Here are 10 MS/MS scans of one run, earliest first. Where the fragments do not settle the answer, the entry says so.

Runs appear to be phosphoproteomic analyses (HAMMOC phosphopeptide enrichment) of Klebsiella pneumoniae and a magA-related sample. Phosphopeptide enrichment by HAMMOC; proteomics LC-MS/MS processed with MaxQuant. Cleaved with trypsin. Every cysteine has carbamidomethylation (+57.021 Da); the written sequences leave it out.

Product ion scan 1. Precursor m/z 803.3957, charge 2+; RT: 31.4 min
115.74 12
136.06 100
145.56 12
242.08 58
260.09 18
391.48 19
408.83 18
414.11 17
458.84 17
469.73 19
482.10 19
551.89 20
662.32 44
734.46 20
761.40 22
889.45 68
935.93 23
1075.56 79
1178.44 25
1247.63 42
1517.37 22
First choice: DGSVTASVQVTNTGNR, 90%
Modified residues: none
Marked peaks:
242.08: b3-H2O
260.09: b3
662.32: y6
761.40: y7
889.45: y8
1075.56: y10
1247.63: y12

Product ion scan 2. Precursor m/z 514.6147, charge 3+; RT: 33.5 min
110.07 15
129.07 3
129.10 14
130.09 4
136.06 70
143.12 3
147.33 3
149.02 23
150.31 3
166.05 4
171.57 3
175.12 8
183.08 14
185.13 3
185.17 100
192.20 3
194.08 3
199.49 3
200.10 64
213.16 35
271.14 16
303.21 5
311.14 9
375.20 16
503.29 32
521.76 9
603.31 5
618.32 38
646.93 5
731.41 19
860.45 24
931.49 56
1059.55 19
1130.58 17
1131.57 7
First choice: IVAQAQAEIDAERK, 99%
Modified residues: none
Marked peaks:
129.10: y1-H2O
130.09: y1-NH3
185.17: a2
200.10: internal AQ
213.16: b2
271.14: internal AQA
303.21: y2
503.29: y4
521.76: y9-NH3^2
618.32: y5
731.41: y6
860.45: y7
931.49: y8
1059.55: y9
1130.58: y10

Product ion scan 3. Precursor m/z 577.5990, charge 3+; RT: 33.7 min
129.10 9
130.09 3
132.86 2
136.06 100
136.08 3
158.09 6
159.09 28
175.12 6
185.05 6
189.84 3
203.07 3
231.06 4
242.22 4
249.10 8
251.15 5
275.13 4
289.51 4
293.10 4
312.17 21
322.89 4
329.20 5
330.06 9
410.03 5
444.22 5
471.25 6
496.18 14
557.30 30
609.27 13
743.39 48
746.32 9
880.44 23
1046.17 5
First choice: DDQHLHHWLDMGAR, 90%
Modified residues: none
Marked peaks:
158.09: y1-NH3
159.09: immonium W
175.12: y1
203.07: a2
231.06: b2
275.13: y5^2
496.18: b4
609.27: b5
746.32: b6

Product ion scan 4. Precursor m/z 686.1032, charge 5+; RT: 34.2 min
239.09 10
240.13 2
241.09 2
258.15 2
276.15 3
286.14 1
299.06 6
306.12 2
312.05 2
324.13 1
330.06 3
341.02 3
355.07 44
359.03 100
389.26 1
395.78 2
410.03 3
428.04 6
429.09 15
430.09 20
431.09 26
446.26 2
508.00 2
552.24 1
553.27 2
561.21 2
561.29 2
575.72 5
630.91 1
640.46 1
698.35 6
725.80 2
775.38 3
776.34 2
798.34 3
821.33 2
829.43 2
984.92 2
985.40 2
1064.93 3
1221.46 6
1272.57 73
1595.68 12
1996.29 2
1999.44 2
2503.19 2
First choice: LTNHSLYLYGHCAEGDCREDEHAHDAVEK, 90%
Modified residues: only the fixed ones
Marked peaks:
258.15: y2-H2O
276.15: y2
446.26: y4
553.27: b5
561.29: y5
698.35: y6
798.34: y13^2
829.43: b7
1595.68: y13

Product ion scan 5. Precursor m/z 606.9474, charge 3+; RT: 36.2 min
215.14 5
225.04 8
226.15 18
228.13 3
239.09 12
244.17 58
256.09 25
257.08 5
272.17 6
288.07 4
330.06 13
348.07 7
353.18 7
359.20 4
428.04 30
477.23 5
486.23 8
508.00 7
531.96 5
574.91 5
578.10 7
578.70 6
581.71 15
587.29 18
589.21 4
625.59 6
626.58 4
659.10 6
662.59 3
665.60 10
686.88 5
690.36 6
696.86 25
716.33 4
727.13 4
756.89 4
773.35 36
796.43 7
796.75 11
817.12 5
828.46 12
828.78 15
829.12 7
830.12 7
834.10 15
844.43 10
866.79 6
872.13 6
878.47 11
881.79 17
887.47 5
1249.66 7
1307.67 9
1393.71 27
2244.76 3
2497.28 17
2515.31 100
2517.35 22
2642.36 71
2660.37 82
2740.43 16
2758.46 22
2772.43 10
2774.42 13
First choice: ELQESFGGPTGENNSPR, 90%
Modified residues: none
Marked peaks:
215.14: a2
272.17: y2
353.18: b3-H2O
359.20: y3
477.23: y9-H2O^2
486.23: y9^2
587.29: y5
716.33: y6
773.35: y7

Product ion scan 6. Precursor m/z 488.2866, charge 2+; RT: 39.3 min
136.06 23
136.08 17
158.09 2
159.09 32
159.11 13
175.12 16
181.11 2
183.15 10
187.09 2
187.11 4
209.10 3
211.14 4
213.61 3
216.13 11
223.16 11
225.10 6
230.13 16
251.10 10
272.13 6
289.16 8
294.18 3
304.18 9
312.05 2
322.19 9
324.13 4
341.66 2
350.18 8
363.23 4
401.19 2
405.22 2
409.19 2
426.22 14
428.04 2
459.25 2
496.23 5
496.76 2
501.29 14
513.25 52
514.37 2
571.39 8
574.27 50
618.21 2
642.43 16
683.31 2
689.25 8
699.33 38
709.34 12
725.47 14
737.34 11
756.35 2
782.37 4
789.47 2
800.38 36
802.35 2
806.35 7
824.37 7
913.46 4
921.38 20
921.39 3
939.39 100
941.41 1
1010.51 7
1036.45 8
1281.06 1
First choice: SVM(+15.99)AGIIIR, 90%
Modified residues: oxidation on M3
Marked peaks:
158.09: y1-NH3
159.11: a2
175.12: y1
187.11: b2
514.37: y4
571.39: y5
642.43: y6
725.47: y7-CH4SO
789.47: y7

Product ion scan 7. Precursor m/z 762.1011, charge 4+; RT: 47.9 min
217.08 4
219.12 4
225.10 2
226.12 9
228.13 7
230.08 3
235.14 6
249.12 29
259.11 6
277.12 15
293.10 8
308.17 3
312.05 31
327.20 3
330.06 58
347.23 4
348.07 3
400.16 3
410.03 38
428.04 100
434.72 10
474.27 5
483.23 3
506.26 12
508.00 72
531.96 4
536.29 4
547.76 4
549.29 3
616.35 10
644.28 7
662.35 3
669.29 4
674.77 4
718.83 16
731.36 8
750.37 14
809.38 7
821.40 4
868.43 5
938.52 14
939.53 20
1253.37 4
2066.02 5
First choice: DFHQRPQQGINDYFWMNHDGQGAGVK, 60%
Marked peaks:
400.16: b3
434.72: y9^2
483.23: y10-NH3^2
547.76: b9^2
616.35: y7
718.83: b12^2
731.36: y8
868.43: y9

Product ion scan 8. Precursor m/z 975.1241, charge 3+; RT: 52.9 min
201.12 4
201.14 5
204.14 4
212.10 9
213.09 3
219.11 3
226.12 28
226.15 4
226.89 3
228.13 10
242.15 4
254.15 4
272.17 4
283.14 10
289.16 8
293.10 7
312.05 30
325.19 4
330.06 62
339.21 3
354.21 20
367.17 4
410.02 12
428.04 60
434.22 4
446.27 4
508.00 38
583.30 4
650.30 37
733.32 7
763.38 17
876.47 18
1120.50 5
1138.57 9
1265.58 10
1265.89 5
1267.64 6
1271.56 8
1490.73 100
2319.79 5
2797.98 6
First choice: NLPAPDAGSHWTYM(+15.99)GGNYVLITDTEGK, 90%
Modified residues: oxidation on M14
Marked peaks:
204.14: y2
228.13: b2
325.19: b3
434.22: y4
650.30: y6
763.38: y7
876.47: y8

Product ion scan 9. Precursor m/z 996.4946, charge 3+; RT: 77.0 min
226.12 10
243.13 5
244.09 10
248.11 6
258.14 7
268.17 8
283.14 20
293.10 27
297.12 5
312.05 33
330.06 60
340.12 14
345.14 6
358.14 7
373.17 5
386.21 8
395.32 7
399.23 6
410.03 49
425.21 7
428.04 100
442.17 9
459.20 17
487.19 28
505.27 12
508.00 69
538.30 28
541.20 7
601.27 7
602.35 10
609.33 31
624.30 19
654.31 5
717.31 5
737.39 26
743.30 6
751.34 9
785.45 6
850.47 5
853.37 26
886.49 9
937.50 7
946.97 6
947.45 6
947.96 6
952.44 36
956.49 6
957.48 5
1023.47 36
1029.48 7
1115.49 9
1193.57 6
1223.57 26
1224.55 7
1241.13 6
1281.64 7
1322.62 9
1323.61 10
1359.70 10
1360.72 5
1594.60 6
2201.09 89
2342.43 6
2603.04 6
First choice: GPQAALAQISGLDAASDVVAEAVNDYNAEK, 90%
Modified residues: none
Marked peaks:
258.14: y2-H2O
283.14: b3
345.14: internal DAAS
373.17: internal SGLD
386.21: internal QISG
425.21: b5
538.30: b6
609.33: b7
624.30: y5
737.39: b8
850.47: b9
853.37: y7
937.50: b10
952.44: y8
1023.47: y9
1223.57: y11
1322.62: y12

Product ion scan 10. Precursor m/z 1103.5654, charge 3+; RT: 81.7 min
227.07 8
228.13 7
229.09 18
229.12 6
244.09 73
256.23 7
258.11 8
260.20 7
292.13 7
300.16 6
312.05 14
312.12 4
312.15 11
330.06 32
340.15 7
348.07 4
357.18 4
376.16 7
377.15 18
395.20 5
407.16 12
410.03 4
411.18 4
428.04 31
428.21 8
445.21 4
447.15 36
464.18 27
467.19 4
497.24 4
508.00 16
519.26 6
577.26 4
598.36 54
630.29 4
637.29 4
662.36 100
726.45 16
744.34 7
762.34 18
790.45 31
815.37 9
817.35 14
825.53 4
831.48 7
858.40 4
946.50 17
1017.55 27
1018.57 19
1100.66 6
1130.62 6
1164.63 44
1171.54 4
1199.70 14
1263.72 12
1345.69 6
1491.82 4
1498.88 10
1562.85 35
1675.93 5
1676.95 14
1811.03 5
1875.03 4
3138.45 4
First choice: DQYGINAASSAQEVAQIADIVFGAVKPGIM(+15.99)TK, 90%
Modified residues: oxidation on M30
Marked peaks:
227.07: b2-NH3
228.13: internal IN
229.12: internal EV
244.09: b2
258.11: internal QE
292.13: internal QY
300.16: internal EVA
357.18: internal QEV
395.20: y3
407.16: b3
428.21: internal AQEV
447.15: b4-NH3
464.18: b4
577.26: b5
598.36: y6-CH4SO
662.36: y6
726.45: y7-CH4SO
744.34: b7-H2O
762.34: b7
790.45: y7
815.37: b8-H2O
1164.63: y11
1263.72: y12
1491.82: y14
1562.85: y15
1675.93: y16
1811.03: y18-CH4SO
1875.03: y18